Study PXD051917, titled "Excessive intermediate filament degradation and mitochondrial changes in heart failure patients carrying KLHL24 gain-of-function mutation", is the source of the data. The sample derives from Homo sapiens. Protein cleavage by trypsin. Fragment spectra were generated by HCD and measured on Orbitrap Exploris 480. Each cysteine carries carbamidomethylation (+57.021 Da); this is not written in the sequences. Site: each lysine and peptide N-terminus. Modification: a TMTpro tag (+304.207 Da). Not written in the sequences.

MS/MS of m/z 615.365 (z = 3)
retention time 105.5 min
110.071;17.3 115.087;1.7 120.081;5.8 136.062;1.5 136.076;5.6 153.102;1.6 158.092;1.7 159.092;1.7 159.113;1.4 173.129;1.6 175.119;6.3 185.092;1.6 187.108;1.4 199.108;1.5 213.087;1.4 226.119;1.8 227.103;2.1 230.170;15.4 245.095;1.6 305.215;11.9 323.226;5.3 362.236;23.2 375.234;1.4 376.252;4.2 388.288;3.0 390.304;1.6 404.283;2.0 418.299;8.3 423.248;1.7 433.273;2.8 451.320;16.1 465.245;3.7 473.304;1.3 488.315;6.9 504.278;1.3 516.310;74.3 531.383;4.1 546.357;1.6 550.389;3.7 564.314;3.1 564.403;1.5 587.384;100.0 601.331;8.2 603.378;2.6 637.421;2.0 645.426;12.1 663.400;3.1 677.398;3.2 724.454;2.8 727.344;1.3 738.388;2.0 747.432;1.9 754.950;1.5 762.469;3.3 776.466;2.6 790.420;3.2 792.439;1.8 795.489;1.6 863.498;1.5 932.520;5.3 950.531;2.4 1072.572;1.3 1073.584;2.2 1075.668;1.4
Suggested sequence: IINMSSVASSVK (prob. 99%)
Monoisotopic mass: 1843.0734 Da | Explained intensity: 18% | Backbone bonds with an ion: 11 of 11 | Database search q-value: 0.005 | Source protein: Dehydrogenase/reductase SDR family member 6 (BDH2, Q9BUT1) | Location: 128-139 | Organism: Homo sapiens | Neutral mass: 1843.073 Da
Peaks accounted for: y1+ +K 451.320, y2+ +V 550.389, y3+ +S 637.421, y4+ +S 724.454, y5+ +A 795.489, b1+ +I 418.299, b2+ +I 531.383, b3+ +N 645.426, b4+ +M 776.466, b5+ +S 863.498, b6+ +S 950.531, b6-H2O+ 932.520, a1+ 390.304, whole tag 305.215